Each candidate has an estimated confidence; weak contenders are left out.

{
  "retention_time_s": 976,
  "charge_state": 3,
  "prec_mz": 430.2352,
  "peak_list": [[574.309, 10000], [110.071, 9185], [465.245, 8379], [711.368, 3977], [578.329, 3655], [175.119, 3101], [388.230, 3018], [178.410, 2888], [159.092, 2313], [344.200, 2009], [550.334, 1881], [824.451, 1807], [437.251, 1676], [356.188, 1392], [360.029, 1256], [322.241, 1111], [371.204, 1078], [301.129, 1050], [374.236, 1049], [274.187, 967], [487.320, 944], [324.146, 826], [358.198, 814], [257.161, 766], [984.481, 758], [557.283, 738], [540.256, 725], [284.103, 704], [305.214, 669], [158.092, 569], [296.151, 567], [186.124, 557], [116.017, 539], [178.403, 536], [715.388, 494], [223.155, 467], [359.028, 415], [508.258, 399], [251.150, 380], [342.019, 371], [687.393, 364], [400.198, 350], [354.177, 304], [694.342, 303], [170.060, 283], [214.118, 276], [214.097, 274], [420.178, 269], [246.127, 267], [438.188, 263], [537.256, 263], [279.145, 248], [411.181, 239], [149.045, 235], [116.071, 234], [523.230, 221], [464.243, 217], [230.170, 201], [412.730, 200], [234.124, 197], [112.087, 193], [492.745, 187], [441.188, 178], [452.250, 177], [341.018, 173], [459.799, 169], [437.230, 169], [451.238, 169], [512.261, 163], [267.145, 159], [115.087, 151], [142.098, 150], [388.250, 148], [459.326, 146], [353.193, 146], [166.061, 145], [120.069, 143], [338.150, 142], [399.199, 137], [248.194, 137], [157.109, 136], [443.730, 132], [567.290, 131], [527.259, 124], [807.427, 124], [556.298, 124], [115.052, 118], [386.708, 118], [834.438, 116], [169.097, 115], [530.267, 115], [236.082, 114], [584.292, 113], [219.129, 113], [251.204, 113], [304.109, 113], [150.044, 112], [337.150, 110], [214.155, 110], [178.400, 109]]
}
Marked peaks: 175.119 -> y1; 274.187 -> y2; 388.230 -> y3; 574.309 -> y4; 711.368 -> y5; 356.188 -> y5(2+); 824.451 -> y6; 412.730 -> y6(2+); 465.245 -> b1; 578.329 -> b2; 715.388 -> b3; 358.198 -> b3(2+); 451.238 -> b4(2+); 508.258 -> b5(2+); 157.109 -> y1-18; 158.092 -> y1-17; 257.161 -> y2-17; 371.204 -> y3-17; 556.298 -> y4-18; 557.283 -> y4-17; 279.145 -> y4-17(2+); 694.342 -> y5-17; 807.427 -> y6-17; 437.251 -> a1; 550.334 -> a2; 687.393 -> a3; 186.124 -> int NV-28; 214.118 -> int NV; 223.155 -> int LH-28; 251.150 -> int LH; 296.151 -> int HW-28; 301.129 -> int WN; 324.146 -> int HW; 400.198 -> int WNV; 437.230 -> int LHW; 438.188 -> int HWN; 537.256 -> int HWNV; 110.071 -> imm(H); 112.087 -> imm(R-17); 159.092 -> imm(W); 305.214 -> intact tag
Suggested sequence: [+304.2071]-C[+57.0215]LHWNVR (confident)
Modifications: a TMTpro tag on the N-terminus and carbamidomethylation on C1 | Monoisotopic mass: 1287.6831 Da | Error: +0.5 ppm | Share of listed intensity explained: 75% | Bonds covered: 6 of 6 | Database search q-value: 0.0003 | Organism: Homo sapiens | Precursor neutral mass: 1287.684 Da | Peptide ends: one end was not made by the enzyme | Order taken from the database: none

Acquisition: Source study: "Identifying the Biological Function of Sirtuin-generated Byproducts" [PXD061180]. This sample is of Homo sapiens origin. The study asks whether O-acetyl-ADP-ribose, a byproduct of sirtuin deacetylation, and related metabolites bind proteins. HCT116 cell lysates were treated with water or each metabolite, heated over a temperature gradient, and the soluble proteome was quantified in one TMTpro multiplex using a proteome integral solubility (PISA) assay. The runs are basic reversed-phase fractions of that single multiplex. Sample details: strain: HCT116; material: cell lysate; extract: soluble fraction after 48-58 °C heat gradient; multiplexed treatments: water control, O-acetyl-ADP-ribose, ADP-ribose, nicotinamide, NAD, AMP (1 mM each). Proteins were digested with trypsin. Measured on Orbitrap Fusion Lumos (HCD).